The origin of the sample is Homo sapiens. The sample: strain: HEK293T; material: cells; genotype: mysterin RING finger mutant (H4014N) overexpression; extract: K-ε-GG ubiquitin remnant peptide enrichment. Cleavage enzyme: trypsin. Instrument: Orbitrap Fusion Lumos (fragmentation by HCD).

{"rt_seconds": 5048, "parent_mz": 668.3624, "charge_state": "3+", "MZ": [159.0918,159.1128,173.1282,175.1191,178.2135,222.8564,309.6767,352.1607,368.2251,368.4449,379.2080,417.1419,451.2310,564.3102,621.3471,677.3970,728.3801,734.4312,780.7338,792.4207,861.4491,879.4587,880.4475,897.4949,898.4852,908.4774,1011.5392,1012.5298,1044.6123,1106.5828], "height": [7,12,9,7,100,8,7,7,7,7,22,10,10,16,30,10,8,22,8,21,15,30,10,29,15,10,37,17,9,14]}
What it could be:
1) HDVVILDSLNYIK(gg)GFR 99%
Mods: a diglycine remnant of ubiquitin on K13
Chemical formula: C91H143N25O26
Calculated monoisotopic mass: 2002.0636 Da
Precursor error: +0.9 ppm
Explained intensity: 52%
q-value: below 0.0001
Protein match: Protein KTI12 homolog (KTI12, Q96EK9)
Residues: 73-88
Organism: Homo sapiens
Marked peaks:
175.1191  y1
352.1607  b3
379.2080  y3
451.2310  b4
564.3102  b5
621.3471  y4
677.3970  b6
734.4312  y5
792.4207  b7
861.4491  b8-H2O
879.4587  b8
897.4949  y6
1011.5392  y7
1106.5828  b10